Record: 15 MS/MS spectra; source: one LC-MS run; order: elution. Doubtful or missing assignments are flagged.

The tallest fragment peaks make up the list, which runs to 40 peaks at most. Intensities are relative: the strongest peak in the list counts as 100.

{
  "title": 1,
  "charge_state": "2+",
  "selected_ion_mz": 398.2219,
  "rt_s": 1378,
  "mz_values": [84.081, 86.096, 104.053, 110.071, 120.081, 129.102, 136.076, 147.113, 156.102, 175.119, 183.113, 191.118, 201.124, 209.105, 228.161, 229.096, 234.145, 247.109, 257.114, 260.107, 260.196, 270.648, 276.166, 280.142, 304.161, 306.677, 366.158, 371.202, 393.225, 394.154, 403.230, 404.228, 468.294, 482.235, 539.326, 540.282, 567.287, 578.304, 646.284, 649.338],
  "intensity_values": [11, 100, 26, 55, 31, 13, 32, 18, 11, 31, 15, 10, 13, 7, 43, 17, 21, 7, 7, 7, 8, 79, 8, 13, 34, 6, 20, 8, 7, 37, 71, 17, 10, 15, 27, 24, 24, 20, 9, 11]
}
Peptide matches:
- [Formyl]-DIAAHIK | 40%
Assigned peaks: {"84.081": "imm(K-NH3)", "86.096": "imm(L/I)", "110.071": "imm(H)", "129.102": "y1-H2O", "147.113": "y1", "257.114": "b2", "260.196": "y2", "280.142": "int. AAH", "393.225": "int. IAAH", "468.294": "y4", "539.326": "y5", "649.338": "b6"}

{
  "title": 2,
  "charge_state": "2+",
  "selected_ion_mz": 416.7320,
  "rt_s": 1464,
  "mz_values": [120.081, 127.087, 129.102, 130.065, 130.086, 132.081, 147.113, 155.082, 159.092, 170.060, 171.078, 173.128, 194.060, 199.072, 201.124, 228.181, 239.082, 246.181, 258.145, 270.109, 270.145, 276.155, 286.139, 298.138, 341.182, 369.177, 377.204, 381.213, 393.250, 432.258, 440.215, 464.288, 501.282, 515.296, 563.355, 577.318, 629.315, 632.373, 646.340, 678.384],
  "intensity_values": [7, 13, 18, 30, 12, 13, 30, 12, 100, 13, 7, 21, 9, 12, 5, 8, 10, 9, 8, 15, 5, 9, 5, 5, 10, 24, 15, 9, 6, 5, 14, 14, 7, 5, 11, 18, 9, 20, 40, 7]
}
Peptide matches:
- [Delta:H(2)C(2)]-AGDVAFVK | 85%
Calculated mass: 831.4491 Da; Share of listed intensity explained: 35%; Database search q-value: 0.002; Residues whose order the peaks leave open: A1-G2
Assigned peaks: {"120.081": "imm(F)", "127.087": "a2", "129.102": "y1-H2O", "130.086": "y1-NH3", "147.113": "y1", "155.082": "b2", "246.181": "y2", "270.109": "b3", "286.139": "int. DVA", "341.182": "a4", "369.177": "b4", "393.250": "y3", "440.215": "b5", "464.288": "y4", "563.355": "y5", "678.384": "y6"}

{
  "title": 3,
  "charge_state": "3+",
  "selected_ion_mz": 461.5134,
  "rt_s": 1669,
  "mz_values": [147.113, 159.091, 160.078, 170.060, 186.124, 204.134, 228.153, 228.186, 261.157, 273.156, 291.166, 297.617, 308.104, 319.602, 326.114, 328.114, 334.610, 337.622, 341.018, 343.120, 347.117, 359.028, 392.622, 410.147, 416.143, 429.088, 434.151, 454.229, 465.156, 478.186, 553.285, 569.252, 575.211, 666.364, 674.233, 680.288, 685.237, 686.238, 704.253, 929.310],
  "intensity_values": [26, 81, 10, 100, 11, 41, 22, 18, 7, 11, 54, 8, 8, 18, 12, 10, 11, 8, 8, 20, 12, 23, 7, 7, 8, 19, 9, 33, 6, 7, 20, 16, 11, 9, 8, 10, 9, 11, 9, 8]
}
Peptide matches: no peptide assigned

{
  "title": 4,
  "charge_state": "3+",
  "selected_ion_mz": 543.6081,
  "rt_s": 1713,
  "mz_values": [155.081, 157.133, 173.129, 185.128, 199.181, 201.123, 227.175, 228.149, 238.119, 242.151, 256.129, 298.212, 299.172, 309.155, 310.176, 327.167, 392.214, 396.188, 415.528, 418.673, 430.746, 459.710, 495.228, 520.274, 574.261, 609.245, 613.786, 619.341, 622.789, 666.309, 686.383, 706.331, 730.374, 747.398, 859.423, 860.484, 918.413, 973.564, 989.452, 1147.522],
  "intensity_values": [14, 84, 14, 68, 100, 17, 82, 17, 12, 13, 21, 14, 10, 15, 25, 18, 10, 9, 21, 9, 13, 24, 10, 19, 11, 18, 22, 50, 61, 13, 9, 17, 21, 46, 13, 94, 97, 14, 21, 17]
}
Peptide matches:
- ALLSPGTAPDC[Carbamidomethyl]HVYK | 99%
Molecular formula: C72H113N19O22S; Calculated mass: 1627.8028 Da; Share of listed intensity explained: 68%; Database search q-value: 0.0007; Organism: Equus caballus; Residues whose order the peaks leave open: A1-L2, G6-T7, P9-D10, C11-V13, Y14-K15
Assigned peaks: {"155.081": "int. PG", "157.133": "a2", "173.129": "int. LS-CO", "185.128": "b2", "199.181": "int. LL-CO", "201.123": "int. LS", "227.175": "int. LL", "238.119": "int. PGT-H2O", "256.129": "int. PGT", "298.212": "b3", "310.176": "y2", "327.167": "int. PGTA", "392.214": "y3-NH3", "459.710": "y7(2+)", "495.228": "y8(2+)", "574.261": "y10(2+)", "609.245": "int. PDC[Carbamidomethyl]HV", "613.786": "y11-H2O(2+)", "622.789": "y11(2+)", "666.309": "y12(2+)", "706.331": "y5", "918.413": "y7", "989.452": "y8", "1147.522": "y10"}

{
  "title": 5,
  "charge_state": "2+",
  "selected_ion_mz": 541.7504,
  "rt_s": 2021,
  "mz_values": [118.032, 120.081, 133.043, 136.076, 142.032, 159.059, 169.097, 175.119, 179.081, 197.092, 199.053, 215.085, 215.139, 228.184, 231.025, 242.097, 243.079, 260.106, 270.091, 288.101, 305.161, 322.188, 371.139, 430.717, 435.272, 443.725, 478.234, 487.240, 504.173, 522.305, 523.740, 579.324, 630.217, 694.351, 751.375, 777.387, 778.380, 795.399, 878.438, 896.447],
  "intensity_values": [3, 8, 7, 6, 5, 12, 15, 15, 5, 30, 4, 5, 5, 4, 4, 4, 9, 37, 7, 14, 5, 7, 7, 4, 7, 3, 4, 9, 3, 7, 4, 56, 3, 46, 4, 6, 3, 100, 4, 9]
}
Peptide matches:
- [Delta:H(2)C(2)]-C[Carbamidomethyl]TTDGSLFR | 90%
Calculated mass: 1081.4862 Da; Share of listed intensity explained: 74%; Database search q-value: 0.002; Residues whose order the peaks leave open: none
Assigned peaks: {"120.081": "imm(F)", "133.043": "imm(C(cam))", "159.059": "a1", "175.119": "y1", "260.106": "a2", "270.091": "b2-H2O", "288.101": "b2", "305.161": "y2-NH3", "322.188": "y2", "371.139": "b3-H2O", "435.272": "y3", "504.173": "b4", "522.305": "y4", "579.324": "y5", "630.217": "b6-H2O", "694.351": "y6", "777.387": "y7-H2O", "778.380": "y7-NH3", "795.399": "y7", "878.438": "y8-H2O", "896.447": "y8"}

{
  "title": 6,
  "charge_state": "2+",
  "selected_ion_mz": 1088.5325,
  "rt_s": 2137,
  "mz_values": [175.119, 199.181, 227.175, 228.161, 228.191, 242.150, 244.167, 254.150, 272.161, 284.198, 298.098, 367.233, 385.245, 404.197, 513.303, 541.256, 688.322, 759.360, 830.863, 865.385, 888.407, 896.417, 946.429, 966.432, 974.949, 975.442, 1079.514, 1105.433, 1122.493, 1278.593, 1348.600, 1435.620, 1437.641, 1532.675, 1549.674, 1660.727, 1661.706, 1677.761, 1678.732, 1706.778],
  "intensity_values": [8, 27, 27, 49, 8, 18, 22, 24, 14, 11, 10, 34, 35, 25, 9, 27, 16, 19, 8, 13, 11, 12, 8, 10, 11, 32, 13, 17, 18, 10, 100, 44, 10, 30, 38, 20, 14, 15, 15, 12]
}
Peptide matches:
- IIGTLQNSPEFSEAFHC[Carbamidomethyl]PK as its M+1 isotope | 99%
Molecular formula: C97H147N25O30S; Calculated mass: 2174.0466 Da; Share of listed intensity explained: 71%; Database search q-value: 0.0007; Organism: Equus caballus; Residues whose order the peaks leave open: L5-Q6, P9-E10, P18-K19
Assigned peaks: {"199.181": "a2", "227.175": "b2", "242.150": "int. LQ", "244.167": "y2", "254.150": "int. IGT-H2O", "272.161": "int. IGT", "284.198": "b3", "298.098": "int. HC[Carbamidomethyl]", "367.233": "b4-H2O", "385.245": "b4", "404.197": "y3", "541.256": "y4", "688.322": "y5", "759.360": "y6", "830.863": "y14-NH3(2+)", "888.407": "y7", "946.429": "y16(2+)", "966.432": "y17-NH3(2+)", "974.949": "y17(2+)", "975.442": "y8", "1079.514": "parent-NH3(2+)", "1122.493": "y9", "1348.600": "y11", "1435.620": "y12", "1549.674": "y13"}

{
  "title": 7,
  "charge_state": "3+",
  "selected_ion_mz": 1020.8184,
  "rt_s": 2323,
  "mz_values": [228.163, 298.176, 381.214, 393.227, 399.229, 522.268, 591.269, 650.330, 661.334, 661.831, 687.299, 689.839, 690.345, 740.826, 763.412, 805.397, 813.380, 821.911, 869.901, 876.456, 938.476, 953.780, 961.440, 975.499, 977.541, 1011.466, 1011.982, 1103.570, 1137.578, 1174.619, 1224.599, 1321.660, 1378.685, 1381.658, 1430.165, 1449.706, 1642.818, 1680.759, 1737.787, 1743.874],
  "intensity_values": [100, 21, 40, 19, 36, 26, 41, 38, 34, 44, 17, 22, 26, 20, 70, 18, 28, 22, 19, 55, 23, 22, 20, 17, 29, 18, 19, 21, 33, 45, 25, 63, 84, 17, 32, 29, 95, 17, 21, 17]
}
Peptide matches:
- LSPENFHIGHDSSSTAGPSC[Carbamidomethyl]TILQEAFR as its M+2 isotope | 90%
Molecular formula: C131H200N38O45S; Calculated mass: 3057.4250 Da; Share of listed intensity explained: 48%; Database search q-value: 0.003; Organism: Equus caballus; Residues whose order the peaks leave open: L1-P3, E4-I8, G9-T15, T21-I22, A26-R28
Assigned peaks: {"298.176": "b3", "393.227": "y3", "522.268": "y4", "650.330": "y5", "661.334": "y11(2+)", "661.831": "y11(2+)+i", "689.839": "y12(2+)", "690.345": "y12(2+)+i", "763.412": "y6", "938.476": "b8", "961.440": "b19(2+)", "977.541": "y8", "1137.578": "y9", "1224.599": "y10", "1321.660": "y11", "1378.685": "y12", "1449.706": "y13", "1680.759": "b16", "1737.787": "b17"}

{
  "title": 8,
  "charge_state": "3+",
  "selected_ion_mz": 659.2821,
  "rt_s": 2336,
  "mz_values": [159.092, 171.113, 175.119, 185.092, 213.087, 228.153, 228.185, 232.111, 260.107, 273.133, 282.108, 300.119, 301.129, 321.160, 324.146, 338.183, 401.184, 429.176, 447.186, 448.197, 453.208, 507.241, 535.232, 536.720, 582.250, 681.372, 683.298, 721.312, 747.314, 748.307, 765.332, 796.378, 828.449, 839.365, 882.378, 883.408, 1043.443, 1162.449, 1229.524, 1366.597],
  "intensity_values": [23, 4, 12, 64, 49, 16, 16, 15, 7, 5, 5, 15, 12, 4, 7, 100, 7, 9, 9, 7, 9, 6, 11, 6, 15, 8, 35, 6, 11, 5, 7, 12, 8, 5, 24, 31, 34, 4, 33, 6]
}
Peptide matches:
- [Delta:H(2)C(2)]-ADSFYHWC[Carbamidomethyl]SLTEDYR | 85%
Calculated mass: 1974.8207 Da; Share of listed intensity explained: 83%; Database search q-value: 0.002; Organism: Equus caballus; Residues whose order the peaks leave open: A1-D2
Assigned peaks: {"159.092": "imm(W)", "175.119": "y1", "185.092": "a2", "213.087": "b2", "273.133": "int. YH-CO", "282.108": "b3-H2O", "300.119": "b3", "301.129": "int. YH", "321.160": "y2-NH3", "324.146": "int. HW", "338.183": "y2", "429.176": "b4-H2O", "447.186": "b4", "448.197": "int. FYH", "453.208": "y3", "535.232": "int. SFYH", "582.250": "y4", "683.298": "y5", "747.314": "b6", "765.332": "y11(2+)", "796.378": "y6", "882.378": "y13(2+)", "883.408": "y7", "1043.443": "y8", "1162.449": "b9-H2O", "1229.524": "y9", "1366.597": "y10"}

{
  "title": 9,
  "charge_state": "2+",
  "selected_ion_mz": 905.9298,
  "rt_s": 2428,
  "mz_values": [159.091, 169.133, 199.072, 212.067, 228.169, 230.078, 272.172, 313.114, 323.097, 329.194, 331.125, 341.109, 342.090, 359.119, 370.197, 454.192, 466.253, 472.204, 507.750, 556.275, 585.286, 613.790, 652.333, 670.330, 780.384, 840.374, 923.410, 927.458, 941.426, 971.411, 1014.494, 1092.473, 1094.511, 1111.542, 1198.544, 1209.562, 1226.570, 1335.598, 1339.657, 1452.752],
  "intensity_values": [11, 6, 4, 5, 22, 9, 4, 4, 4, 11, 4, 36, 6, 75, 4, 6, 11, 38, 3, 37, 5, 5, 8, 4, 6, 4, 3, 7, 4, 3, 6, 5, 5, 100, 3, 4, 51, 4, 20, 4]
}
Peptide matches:
- [Formyl]-NSELIDPSFQWHGPR | 85%
Molecular formula: C81H115N23O25; Calculated mass: 1809.8434 Da; Share of listed intensity explained: 87%; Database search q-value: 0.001; Organism: Equus caballus; Residues whose order the peaks leave open: N1-S2, P14-R15
Assigned peaks: {"159.091": "imm(W)", "212.067": "b2-H2O", "230.078": "b2", "272.172": "y2", "329.194": "y3", "331.125": "a3", "341.109": "b3-H2O", "342.090": "b3-NH3", "359.119": "b3", "454.192": "b4-H2O", "466.253": "y4", "472.204": "b4", "507.750": "y8(2+)", "556.275": "y9(2+)", "585.286": "b5", "613.790": "y10(2+)", "652.333": "y5", "670.330": "y11(2+)", "780.384": "y6", "927.458": "y7", "1014.494": "y8", "1094.511": "y9-NH3", "1111.542": "y9", "1226.570": "y10", "1339.657": "y11", "1452.752": "y12"}

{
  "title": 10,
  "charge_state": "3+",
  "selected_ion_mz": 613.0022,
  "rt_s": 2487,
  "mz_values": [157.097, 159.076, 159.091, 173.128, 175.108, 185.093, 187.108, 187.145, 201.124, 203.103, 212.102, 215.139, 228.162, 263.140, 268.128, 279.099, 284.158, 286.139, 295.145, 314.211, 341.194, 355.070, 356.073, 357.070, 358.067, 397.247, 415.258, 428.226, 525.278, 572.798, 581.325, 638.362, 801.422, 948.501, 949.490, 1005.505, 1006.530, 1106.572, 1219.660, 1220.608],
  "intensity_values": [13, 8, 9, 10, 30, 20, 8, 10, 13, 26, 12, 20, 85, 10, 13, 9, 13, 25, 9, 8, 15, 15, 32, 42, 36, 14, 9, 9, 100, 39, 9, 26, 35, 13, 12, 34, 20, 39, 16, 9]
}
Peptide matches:
- TTTLSILTGFYLPSHGK as its M+1 isotope | 99%
Molecular formula: C85H134N20O25; Calculated mass: 1834.9829 Da; Share of listed intensity explained: 55%; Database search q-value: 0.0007; Organism: Equus caballus; Residues whose order the peaks leave open: T3-I6, H15-K17
Assigned peaks: {"159.076": "int. TG", "173.128": "int. LS-CO", "175.108": "a2", "185.093": "b2-H2O", "187.108": "y2-NH3", "187.145": "int. TL-CO", "201.124": "int. LS", "203.103": "b2", "215.139": "int. TL", "263.140": "y5(2+)", "286.139": "b3-H2O", "314.211": "int. LSI", "341.194": "y3", "415.258": "int. TLSI", "428.226": "y4", "525.278": "y5", "638.362": "y6", "801.422": "y7", "948.501": "y8", "1005.505": "y9", "1106.572": "y10", "1219.660": "y11"}

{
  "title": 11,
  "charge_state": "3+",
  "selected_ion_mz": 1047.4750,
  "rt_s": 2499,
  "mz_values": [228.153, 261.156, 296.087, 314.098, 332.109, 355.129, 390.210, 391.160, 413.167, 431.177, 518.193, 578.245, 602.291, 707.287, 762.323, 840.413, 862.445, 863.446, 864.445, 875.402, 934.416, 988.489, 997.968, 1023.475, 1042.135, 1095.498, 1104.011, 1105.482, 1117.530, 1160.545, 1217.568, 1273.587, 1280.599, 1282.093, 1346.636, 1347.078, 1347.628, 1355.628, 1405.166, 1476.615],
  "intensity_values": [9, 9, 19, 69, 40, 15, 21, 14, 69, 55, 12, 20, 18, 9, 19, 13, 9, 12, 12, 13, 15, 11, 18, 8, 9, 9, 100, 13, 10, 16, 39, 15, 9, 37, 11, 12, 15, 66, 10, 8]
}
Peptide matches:
- [Formyl]-DSTVFENLPDEADRDKYELLC[Carbamidomethyl]PDNTR | 90%
Molecular formula: C132H202N36O51S; Calculated mass: 3139.4040 Da; Share of listed intensity explained: 82%; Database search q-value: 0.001; Organism: Equus caballus; Residues whose order the peaks leave open: D1-T3, P9-D10, E11-D13, R14-K16, P22-D23, N24-R26
Assigned peaks: {"314.098": "b3-H2O", "332.109": "b3", "390.210": "y3", "391.160": "int. FEN", "413.167": "b4-H2O", "431.177": "b4", "578.245": "b5", "602.291": "y5", "707.287": "b6", "762.323": "y6", "840.413": "y13(2+)", "875.402": "y7", "934.416": "b8", "988.489": "y8", "997.968": "y16(2+)", "1095.498": "y18-NH3(2+)", "1104.011": "y18(2+)", "1117.530": "y9", "1160.545": "y19(2+)", "1217.568": "y20(2+)", "1273.587": "y21-NH3(2+)", "1280.599": "y10", "1282.093": "y21(2+)", "1346.636": "y22-H2O(2+)", "1355.628": "y22(2+)", "1405.166": "y23(2+)"}

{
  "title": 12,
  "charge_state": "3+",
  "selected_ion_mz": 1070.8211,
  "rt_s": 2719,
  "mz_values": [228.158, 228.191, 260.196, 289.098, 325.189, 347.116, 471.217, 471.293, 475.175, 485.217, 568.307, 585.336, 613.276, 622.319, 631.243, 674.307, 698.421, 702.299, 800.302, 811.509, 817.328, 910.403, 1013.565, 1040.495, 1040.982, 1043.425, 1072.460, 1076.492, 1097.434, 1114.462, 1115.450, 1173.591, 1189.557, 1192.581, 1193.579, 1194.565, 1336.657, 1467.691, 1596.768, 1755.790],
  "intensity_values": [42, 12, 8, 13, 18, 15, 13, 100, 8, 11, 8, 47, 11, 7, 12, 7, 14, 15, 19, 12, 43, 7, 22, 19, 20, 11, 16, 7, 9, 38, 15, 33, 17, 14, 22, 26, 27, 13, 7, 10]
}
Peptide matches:
- WC[Carbamidomethyl]QNLDPEAP[Oxidation]NLC[Carbamidomethyl]QMYC[Carbamidomethyl]SDLLNPNLK as its M+1 isotope | 70%
- WC[Carbamidomethyl]QNLDPEAPNLC[Carbamidomethyl]QM[Oxidation]YC[Carbamidomethyl]SDLLNPNLK as its M+1 isotope | 20%
The peaks do not settle the modification site.
Organism: Equus caballus
Assigned peaks (top candidate): {"260.196": "y2", "289.098": "int. C[Carbamidomethyl]Q", "325.189": "int. LNP", "347.116": "b2", "471.217": "int. QNLD", "471.293": "y4", "475.175": "b3", "568.307": "y5-NH3", "585.336": "y5", "674.307": "a5", "698.421": "y6", "702.299": "b5", "800.302": "b6-NH3", "811.509": "y7", "817.328": "b6", "1013.565": "y9", "1043.425": "b8", "1097.434": "b9-NH3", "1114.462": "b9", "1173.591": "y10", "1336.657": "y11", "1467.691": "y12", "1755.790": "y14"}

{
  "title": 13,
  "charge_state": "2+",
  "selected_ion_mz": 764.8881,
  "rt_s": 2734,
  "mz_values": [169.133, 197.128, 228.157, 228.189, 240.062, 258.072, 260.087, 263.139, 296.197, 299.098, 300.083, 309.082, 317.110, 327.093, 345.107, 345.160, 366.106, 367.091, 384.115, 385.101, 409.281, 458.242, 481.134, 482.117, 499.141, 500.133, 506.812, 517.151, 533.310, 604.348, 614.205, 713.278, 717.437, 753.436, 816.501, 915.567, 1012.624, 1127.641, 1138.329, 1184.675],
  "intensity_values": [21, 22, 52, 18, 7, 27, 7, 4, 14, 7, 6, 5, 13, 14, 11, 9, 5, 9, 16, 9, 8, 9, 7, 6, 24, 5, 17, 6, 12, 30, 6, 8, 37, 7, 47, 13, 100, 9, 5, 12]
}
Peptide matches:
- [Formyl]-NDSGDPVVIAC[Carbamidomethyl]LIK | 85%
Molecular formula: C65H109N17O23S; Calculated mass: 1527.7603 Da; Share of listed intensity explained: 80%; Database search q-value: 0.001; Residues whose order the peaks leave open: N1-D2, C11-K14
Assigned peaks: {"169.133": "int. PV-CO", "197.128": "int. PV", "240.062": "b2-H2O", "258.072": "b2", "260.087": "int. DSG", "296.197": "int. PVV", "317.110": "a3", "327.093": "b3-H2O", "345.107": "b3", "345.160": "int. IAC[Carbamidomethyl]", "384.115": "b4-H2O", "385.101": "b4-NH3", "409.281": "int. PVVI", "458.242": "int. IAC[Carbamidomethyl]L", "499.141": "b5-H2O", "500.133": "b5-NH3", "506.812": "y9(2+)", "517.151": "b5", "533.310": "y4", "604.348": "y5", "614.205": "b6", "713.278": "b7", "717.437": "y6", "816.501": "y7", "915.567": "y8", "1012.624": "y9", "1127.641": "y10", "1184.675": "y11"}

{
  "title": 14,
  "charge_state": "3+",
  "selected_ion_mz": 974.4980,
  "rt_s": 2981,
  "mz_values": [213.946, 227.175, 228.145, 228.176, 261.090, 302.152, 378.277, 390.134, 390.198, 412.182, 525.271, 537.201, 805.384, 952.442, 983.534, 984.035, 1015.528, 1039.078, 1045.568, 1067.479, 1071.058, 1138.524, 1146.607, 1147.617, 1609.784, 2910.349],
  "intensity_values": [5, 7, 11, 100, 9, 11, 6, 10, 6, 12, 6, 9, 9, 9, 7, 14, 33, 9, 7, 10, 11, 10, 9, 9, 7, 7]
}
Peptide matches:
- MEEFLLQPGEQILM[Oxidation]VTGWHTLYLR as its M+1 isotope | 70%
- MEEFLLQP[Oxidation]GEQILMVTGWHTLYLR as its M+1 isotope | 20%
The peaks do not settle the modification site.
Organism: Equus caballus
Assigned peaks (top candidate): {"261.090": "b2", "390.134": "b3", "412.182": "int. QPGE", "525.271": "int. PGEQI", "537.201": "b4", "983.534": "y17-CH4SO(2+)", "984.035": "y17-CH4SO(2+)+i", "1015.528": "y17(2+)", "1045.568": "y8", "1146.607": "y9", "1147.617": "y9+i"}

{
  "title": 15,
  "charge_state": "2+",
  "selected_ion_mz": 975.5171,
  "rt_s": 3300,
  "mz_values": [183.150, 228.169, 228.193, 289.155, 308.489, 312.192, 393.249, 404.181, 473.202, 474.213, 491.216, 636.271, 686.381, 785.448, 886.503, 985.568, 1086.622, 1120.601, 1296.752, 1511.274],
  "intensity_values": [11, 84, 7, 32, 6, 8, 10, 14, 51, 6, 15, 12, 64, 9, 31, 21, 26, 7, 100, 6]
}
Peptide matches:
- [Formyl]-LFDSYPITVTVPEVVSR | 90%
Molecular formula: C90H140N20O28; Calculated mass: 1949.0146 Da; Share of listed intensity explained: 73%; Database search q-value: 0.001; Organism: Equus caballus; Residues whose order the peaks leave open: L1-F2, P6-I7, P12-R17
Assigned peaks: {"289.155": "b2", "312.192": "int. PIT", "404.181": "b3", "473.202": "b4-H2O", "491.216": "b4", "636.271": "b5-H2O", "686.381": "y6", "785.448": "y7", "886.503": "y8", "985.568": "y9", "1086.622": "y10", "1296.752": "y12"}

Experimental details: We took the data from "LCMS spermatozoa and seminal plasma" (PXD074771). The sample analysed here came from Equus caballus. Recorded for this sample: material: spermatozoa (semen pellet). enzyme=trypsin. How were the spectra acquired? On Q Exactive HF, using HCD.